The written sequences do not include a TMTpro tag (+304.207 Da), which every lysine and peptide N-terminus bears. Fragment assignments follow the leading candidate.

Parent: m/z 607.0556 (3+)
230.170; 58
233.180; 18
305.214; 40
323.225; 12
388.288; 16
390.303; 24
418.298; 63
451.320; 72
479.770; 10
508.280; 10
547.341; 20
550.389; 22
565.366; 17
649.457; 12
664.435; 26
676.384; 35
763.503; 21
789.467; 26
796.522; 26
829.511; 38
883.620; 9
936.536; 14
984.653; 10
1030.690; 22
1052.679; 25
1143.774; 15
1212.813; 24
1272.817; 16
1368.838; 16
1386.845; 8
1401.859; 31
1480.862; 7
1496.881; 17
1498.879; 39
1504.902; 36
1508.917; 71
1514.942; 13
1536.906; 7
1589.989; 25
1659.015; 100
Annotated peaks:
451.320,y1 +K
883.620,y2 +K
1030.690,y3 +F
1143.774,y4 +I
1272.817,y5 +E
1401.859,y6 +E
418.298,b1 +I
547.341,b2 +E
676.384,b3 +E
789.467,b4 +I
936.536,b5 +F
1368.838,b6 +K
390.303,a1
305.214,tag ion
Best candidate: IEEIFKK
Confidence in the match: 99%
Alternatives: none in contention
Monoisotopic mass: 1818.1437 Da | Error: +0.7 ppm | Intensity explained: 38% | Bond coverage: 6 of 6 | Source protein: Creatine kinase M-type (Ckm, P07310) | Location: 260-266 | Protein's organism: Mus musculus | Precursor neutral mass: 1818.145 Da

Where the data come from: Material from Mus musculus was analysed. Experimental condition: strain: C57BL/6J; genotype: wild type; mixed in run: ages 6, 15, 24 and 30 months. Digested with trypsin. Instrument used: Orbitrap Fusion Lumos.